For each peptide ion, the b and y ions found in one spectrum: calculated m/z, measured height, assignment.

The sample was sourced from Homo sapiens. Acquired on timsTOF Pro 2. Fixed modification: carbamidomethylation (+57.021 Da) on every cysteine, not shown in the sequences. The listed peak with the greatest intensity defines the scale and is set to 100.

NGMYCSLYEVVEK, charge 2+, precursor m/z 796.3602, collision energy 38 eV
- 303.112 / 89 (b3+)
- 375.224 / 57 (y3+)
- 466.175 / 100 (b4+)
- 474.292 / 49 (y4+)
- 603.335 / 91 (y5+)
- 626.206 / 66 (b5+)
- 766.398 / 52 (y6+)
- 879.482 / 38 (y7+)
- 966.514 / 28 (y8+)
- 1126.545 / 33 (y9+)
- 1289.608 / 58 (y10+)
- 1477.670 / 26 (y12+)

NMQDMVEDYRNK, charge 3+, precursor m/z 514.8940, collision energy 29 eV
- 290.664 / 68 (y4++)
- 348.177 / 65 (y5++)
- 374.149 / 33 (b3+)
- 412.698 / 97 (y6++)
- 417.257 / 27 (y3+)
- 489.176 / 45 (b4+)
- 580.320 / 57 (y4+)
- 585.266 / 67 (y9++)
- 649.296 / 100 (y10++)
- 695.347 / 52 (y5+)
- 714.816 / 51 (y11++)
- 824.390 / 45 (y6+)
- 923.458 / 28 (y7+)
- 1054.499 / 31 (y8+)

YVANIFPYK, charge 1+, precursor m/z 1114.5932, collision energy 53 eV
- 407.229 / 69 (y3+)
- 554.297 / 57 (y4+)
- 561.303 / 66 (b5+)
- 667.381 / 35 (y5+)
- 852.461 / 100 (y7+)
- 951.530 / 52 (y8+)
- 968.488 / 43 (b8+)

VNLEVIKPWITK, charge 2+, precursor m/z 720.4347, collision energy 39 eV
- 327.203 / 55 (b3+)
- 456.245 / 100 (b4+)
- 644.377 / 65 (y5+)
- 668.398 / 23 (b6+)
- 885.556 / 23 (y7+)
- 1113.667 / 31 (y9+)
- 1226.751 / 41 (y10+)

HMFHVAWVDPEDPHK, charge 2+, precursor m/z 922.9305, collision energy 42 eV
- 381.224 / 58 (y3+)
- 496.251 / 100 (y4+)
- 553.234 / 63 (b4+)
- 652.302 / 44 (b5+)
- 722.347 / 56 (y6+)
- 723.340 / 37 (b6+)
- 837.374 / 51 (y7+)
- 936.442 / 40 (y8+)
- 1008.487 / 47 (b8+)
- 1122.521 / 37 (y9+)
- 1123.514 / 30 (b9+)
- 1349.609 / 18 (b11+)

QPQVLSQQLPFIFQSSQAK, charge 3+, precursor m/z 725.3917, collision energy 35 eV
- 433.241 / 39 (y4+)
- 520.273 / 59 (y5+)
- 566.330 / 100 (b5+)
- 576.806 / 91 (y10++)
- 633.348 / 75 (y11++)
- 648.331 / 35 (y6+)
- 653.362 / 61 (b6+)
- 795.400 / 81 (y7+)
- 908.484 / 29 (y8+)
- 1022.563 / 81 (b9+)
- 1023.555 / 54 (y18++)
- 1055.552 / 38 (y9+)
- 1152.605 / 58 (y10+)

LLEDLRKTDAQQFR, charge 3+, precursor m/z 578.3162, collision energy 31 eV
- 227.175 / 100 (b2+)
- 356.218 / 76 (b3+)
- 450.246 / 50 (y3+)
- 485.290 / 70 (b8++)
- 575.310 / 62 (y9++)
- 631.852 / 98 (y10++)
- 689.365 / 65 (y11++)
- 753.887 / 56 (y12++)
- 810.429 / 83 (y13++)

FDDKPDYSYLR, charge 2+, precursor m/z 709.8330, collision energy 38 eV
- 378.130 / 90 (b3+)
- 451.266 / 100 (y3+)
- 538.298 / 66 (y4+)
- 603.277 / 76 (b5+)
- 701.362 / 80 (y5+)
- 816.389 / 87 (y6+)
- 913.441 / 93 (y7+)
- 1041.536 / 66 (y8+)

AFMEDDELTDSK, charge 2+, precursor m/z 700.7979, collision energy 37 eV
- 350.153 / 90 (b3+)
- 450.219 / 100 (y4+)
- 479.196 / 74 (b4+)
- 563.304 / 53 (y5+)
- 692.346 / 48 (y6+)
- 807.373 / 27 (y7+)
- 922.400 / 87 (y8+)
- 1051.443 / 53 (y9+)
- 1052.424 / 46 (b9+)
- 1182.483 / 38 (y10+)